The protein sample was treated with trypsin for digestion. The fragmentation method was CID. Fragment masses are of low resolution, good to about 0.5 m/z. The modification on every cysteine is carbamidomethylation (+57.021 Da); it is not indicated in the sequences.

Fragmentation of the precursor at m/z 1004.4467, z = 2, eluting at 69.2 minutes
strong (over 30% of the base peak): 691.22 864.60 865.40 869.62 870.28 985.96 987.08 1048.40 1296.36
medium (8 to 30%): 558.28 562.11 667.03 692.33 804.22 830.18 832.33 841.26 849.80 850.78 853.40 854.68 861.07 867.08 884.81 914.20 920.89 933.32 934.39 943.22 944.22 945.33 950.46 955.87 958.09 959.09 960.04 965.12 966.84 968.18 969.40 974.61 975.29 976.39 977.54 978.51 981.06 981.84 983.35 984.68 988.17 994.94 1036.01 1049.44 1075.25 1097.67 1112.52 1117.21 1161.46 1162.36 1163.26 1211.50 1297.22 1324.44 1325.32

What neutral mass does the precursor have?
2006.879 Da [(m/z − 1.00728) × 2].

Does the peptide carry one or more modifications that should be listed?
Nope.

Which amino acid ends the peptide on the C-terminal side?
Arginine (R).

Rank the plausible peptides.
YYGGNEYIDEIENLCR
Confidence: 0.99

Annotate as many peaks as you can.
562.11  y4
691.22  y5
692.33  y5 13C
804.22  y6
830.18  b7-NH3
841.26  y14 2+
933.32  y7
934.39  y7 13C
1048.40  y8
1049.44  y8 13C
1075.25  b9
1161.46  y9
1162.36  y9 13C
1324.44  y10
1325.32  y10 13C

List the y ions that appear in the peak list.
y4, y5, y6, y7, y8, y9, y10 and y14.